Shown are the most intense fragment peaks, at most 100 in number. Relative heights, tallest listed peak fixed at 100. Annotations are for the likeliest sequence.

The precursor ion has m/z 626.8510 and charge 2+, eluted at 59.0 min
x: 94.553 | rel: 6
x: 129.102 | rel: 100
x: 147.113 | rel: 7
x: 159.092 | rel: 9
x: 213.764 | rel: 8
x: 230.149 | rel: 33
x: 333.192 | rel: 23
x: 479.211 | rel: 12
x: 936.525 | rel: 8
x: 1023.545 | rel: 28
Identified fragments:
  147.113 y1 +K
  333.192 y2 +W
  936.525 y7
  1023.545 y8 +S
  230.149 b2 +TK
  129.102 y1-H2O
  479.211 internal-SYEV
  159.092 W immonium
Proposed peptide: TKSYEVIVWK
Probability correct: 90%
PTMs: none; Matched intensity: 94%; Backbone bonds with an ion: 4 of 9; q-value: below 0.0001

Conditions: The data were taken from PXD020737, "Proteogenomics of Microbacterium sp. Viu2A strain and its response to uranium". The biological source of the sample is Microbacterium sp. The sample: strain: Viu2A. enzyme=trypsin. Instrument = Q Exactive HF.